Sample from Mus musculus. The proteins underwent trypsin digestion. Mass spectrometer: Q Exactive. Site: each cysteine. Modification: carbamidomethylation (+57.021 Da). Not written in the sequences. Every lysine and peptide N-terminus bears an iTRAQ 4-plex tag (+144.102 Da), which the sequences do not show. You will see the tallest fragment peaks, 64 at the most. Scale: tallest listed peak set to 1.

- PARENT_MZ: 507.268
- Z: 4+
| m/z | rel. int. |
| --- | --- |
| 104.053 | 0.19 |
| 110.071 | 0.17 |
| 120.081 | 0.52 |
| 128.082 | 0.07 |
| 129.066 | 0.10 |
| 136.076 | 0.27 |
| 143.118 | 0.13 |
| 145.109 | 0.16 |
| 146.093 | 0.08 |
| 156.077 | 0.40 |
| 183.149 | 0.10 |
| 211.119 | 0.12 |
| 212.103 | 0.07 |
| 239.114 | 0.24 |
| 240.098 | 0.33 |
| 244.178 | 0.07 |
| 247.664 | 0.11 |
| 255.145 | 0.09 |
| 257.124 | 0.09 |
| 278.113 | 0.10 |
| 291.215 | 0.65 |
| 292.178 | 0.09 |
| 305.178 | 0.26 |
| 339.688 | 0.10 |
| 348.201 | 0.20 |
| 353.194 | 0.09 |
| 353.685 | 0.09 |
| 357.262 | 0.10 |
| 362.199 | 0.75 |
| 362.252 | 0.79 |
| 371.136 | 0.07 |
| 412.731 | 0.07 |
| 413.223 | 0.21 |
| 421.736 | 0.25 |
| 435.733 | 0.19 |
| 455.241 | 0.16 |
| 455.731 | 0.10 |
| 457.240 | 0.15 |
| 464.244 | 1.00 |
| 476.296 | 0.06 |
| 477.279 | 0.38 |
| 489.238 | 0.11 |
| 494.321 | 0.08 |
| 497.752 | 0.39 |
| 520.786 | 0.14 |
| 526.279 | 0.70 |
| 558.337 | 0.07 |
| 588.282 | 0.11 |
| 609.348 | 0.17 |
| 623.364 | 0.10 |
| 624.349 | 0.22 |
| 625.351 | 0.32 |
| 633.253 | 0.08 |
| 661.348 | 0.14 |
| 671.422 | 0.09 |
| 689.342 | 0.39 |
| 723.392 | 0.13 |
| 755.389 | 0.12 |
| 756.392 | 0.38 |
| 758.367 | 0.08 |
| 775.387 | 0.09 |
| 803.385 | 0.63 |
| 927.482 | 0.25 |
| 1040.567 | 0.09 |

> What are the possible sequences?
{"VIHDNFGIVEGLMTTVH": 0.99}

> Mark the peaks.
ion	m/z
imm. M	104.053
imm. H	110.071
imm. F	120.081
cleaved tag	145.109
y1	156.077
b1	244.178
b3++	247.664
y2	255.145
b4++	305.178
b5-H2O++	353.194
b5-NH3++	353.685
b2	357.262
b5++	362.199
b6++	435.733
b7-H2O++	455.241
b7-NH3++	455.731
y4	457.240
b7++	464.244
b3	494.321
b8++	520.786
y5	588.282
b4	609.348
b5	723.392
y14-NH3++	758.367
b7	927.482
b8	1040.567

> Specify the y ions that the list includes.
y1, y2, y4 and y5.

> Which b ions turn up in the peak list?
b1, b2, b3, b4, b5, b6, b7 and b8.

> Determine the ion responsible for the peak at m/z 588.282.
The ion at m/z 588.282 is y5, corresponding to the last 5 residues (MTTVH), charge 1+.

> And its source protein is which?
Glyceraldehyde-3-phosphate dehydrogenase (Gapdh, P16858), residues 161 to 177; the same sequence is also encoded elsewhere (other genes: 3).